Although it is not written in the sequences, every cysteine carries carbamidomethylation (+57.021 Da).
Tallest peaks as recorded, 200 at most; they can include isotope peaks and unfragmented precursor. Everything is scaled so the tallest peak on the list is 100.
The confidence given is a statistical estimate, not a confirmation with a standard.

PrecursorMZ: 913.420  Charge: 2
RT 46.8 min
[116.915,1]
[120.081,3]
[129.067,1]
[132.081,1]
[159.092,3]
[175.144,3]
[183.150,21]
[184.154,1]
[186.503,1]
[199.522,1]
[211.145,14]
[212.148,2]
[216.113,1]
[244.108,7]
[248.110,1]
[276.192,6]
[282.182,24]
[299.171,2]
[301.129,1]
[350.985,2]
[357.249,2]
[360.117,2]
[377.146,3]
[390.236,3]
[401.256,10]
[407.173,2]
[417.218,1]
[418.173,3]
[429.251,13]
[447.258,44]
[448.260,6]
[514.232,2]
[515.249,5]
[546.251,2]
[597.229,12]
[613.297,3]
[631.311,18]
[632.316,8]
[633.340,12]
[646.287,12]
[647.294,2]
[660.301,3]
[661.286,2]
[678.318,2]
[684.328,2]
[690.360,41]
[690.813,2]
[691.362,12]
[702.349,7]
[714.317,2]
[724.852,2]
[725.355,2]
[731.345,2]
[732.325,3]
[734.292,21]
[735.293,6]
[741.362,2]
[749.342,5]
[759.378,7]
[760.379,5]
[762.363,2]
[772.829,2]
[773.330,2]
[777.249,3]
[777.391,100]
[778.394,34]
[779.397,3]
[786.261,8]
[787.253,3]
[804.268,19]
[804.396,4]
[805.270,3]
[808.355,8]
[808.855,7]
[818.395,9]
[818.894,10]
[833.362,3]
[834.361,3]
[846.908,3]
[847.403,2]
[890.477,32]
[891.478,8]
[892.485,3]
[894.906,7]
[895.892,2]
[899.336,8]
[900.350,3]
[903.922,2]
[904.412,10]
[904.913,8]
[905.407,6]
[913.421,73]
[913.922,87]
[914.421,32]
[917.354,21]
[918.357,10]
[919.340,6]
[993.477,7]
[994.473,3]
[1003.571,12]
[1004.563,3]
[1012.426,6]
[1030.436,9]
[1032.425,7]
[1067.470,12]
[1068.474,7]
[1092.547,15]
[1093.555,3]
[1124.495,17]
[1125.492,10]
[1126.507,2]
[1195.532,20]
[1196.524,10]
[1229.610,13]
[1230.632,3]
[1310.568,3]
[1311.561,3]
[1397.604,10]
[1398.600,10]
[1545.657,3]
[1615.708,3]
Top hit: PLAFSDAGPHVHYGWGD (confidence 99%)
Calculated monoisotopic mass: 1824.8220 Da; Share of listed intensity explained: 52%; Residues the ladder does not order: P1-L2, P9-H10, Y13-G14
Fragment annotation: y3 377.15; y5 597.23; y6 734.29; y7 833.36; y9 1067.47; y10 1124.50; y11 1195.53; y12 1310.57; y13 1397.60; y14++ 772.83; y15 1615.71; y15++ 808.36; b2 211.15; b3 282.18; b4 429.25; b6 631.31; b7 702.35; b8 759.38; b10 993.48; b11 1092.55; b12 1229.61; b14++ 725.36; b15++ 818.40; b16++ 846.91; b6-H2O 613.30; b7-H2O 684.33; b8-H2O 741.36; a2 183.15; a4 401.26; p-H2O++ 904.41; p++ 913.42; int. GWG 301.13; int. YGW 407.17; immonium F 120.08; immonium W 159.09; a2 isotope 184.15; b2 isotope 212.15; b6 isotope 632.32; y6 isotope 735.29; b8 isotope 760.38; y14++ isotope 773.33; y15++ isotope 808.86; b15++ isotope 818.89; y7 isotope 834.36; b16++ isotope 847.40; p-H2O++ isotope 904.91; p-H2O++ 2nd isotope 905.41; p++ isotope 913.92; p++ 2nd isotope 914.42; b10 isotope 994.47; y9 isotope 1068.47; b11 isotope 1093.56; y10 isotope 1125.49; y12 isotope 1311.56; y13 isotope 1398.60

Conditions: Sample source (organism): Homo sapiens. Precursors were fragmented using HCD.